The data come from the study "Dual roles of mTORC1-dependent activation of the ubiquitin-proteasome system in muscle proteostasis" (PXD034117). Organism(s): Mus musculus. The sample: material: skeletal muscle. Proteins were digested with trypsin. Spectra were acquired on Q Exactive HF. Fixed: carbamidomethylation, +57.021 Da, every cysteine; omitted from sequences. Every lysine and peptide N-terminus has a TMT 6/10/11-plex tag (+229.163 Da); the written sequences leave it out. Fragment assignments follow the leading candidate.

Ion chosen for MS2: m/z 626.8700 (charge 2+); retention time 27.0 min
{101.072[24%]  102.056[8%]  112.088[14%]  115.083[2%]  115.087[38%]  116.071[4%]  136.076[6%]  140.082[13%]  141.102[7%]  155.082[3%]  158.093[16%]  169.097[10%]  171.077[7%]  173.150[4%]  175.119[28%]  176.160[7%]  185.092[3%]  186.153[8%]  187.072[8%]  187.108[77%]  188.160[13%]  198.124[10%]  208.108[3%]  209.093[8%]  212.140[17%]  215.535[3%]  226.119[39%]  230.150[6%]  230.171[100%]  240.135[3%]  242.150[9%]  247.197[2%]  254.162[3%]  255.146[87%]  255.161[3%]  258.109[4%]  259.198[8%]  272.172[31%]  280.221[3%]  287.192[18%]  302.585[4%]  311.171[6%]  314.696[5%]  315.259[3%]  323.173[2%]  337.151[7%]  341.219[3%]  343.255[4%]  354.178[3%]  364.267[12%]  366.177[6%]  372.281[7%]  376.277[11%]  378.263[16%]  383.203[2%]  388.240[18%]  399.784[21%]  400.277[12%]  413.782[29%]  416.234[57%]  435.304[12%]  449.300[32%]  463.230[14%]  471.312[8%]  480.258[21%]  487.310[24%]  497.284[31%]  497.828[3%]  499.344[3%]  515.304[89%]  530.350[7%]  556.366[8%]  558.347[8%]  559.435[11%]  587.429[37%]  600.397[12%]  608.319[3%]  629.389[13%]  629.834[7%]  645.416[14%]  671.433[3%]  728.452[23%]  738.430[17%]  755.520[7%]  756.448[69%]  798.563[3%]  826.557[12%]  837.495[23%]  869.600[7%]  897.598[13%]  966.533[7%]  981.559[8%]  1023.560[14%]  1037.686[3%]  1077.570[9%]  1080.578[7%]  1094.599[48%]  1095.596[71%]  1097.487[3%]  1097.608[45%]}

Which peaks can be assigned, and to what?
  175.12 y1 +R
  272.17 y2 +P
  497.28 y4 +PQ
  738.43 y6 +LQ
  837.50 y7 +V
  966.53 y8 +E
  287.19 b1 +G
  416.23 b2 +E
  515.30 b3 +V
  756.45 b5 +LQ
  981.56 b7 +PQ
  158.09 y1-NH3
  254.16 y2-H2O
  255.15 y2-NH3
  383.20 y3-NH3
  480.26 y4-NH3
  608.32 y5-NH3
  259.20 a1
  388.24 a2
  487.31 a3
  728.45 a5
  323.17 internal PQP
  341.22 internal VLQ
  354.18 internal QPQ
  101.07 imm Q
  102.06 imm E
  112.09 imm R-NH3
  230.17 tag ion

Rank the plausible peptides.
GEVLQPQPR
Certainty: secure, 99%

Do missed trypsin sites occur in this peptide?
No missed cleavages.

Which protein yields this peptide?
Catechol O-methyltransferase domain-containing protein 1 (Comtd1, Q8BIG7), residues 217 to 225.

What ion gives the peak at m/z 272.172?
Ion y2 is the peak at m/z 272.172: the last 2 residues (PR), charge 1+.

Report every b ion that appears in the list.
b1, b2, b3, b5 and b7.